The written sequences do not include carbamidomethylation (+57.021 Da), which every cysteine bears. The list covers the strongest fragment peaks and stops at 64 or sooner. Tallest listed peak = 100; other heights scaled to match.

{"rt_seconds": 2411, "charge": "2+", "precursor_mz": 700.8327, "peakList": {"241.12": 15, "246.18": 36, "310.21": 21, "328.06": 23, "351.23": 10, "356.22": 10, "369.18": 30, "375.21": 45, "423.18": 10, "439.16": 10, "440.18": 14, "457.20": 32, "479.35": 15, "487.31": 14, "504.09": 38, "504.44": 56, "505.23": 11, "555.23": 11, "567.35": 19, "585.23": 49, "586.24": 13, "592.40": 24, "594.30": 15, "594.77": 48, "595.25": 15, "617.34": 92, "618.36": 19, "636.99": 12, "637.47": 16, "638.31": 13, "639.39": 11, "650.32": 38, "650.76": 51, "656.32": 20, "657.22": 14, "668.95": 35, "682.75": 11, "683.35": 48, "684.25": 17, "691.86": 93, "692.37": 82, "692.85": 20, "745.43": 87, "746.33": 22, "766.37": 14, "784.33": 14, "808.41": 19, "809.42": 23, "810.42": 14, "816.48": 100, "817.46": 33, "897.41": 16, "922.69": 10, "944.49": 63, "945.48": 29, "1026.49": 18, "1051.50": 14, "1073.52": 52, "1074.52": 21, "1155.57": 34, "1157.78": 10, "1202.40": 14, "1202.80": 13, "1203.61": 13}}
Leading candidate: TPEEQAQLEEAR
Reliability: secure, 99%
PTMs: none | Molecular formula: C57H93N17O24 | Mass error: -5.1 ppm | Matched intensity: 59% | Bond coverage: 9 of 11 | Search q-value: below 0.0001 | Measured neutral mass: 1399.651 Da
Matched peaks:
816.48,y7
691.86,parent-H2O^2
617.34,y5
745.43,y6
944.49,y8
504.44,y4
1073.52,y9
585.23,b5
375.21,y3
650.32,y11^2
246.18,y2
1155.57,b10
817.46,y7 M+1
457.20,b4
945.48,y8 M+1
328.06,b3
746.33,y6 M+1
1074.52,y9 M+1
310.21,b3-H2O
656.32,b6
567.35,b5-H2O
618.36,y5 M+1
1026.49,b9
897.41,b8
766.37,b7-H2O
784.33,b7
586.24,b5 M+1
439.16,b4-H2O

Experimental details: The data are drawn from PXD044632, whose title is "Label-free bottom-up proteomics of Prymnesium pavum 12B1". The biological material was derived from Prymnesium parvum. Conditions of this sample: strain: 12B1; material: lyophilized cell pellet; extract: tryptic peptides (urea/SDS lysate). The proteins had been digested by trypsin. Spectra were recorded on Orbitrap Fusion using CID fragmentation. The fragment scans are low resolution (about ±0.5 m/z).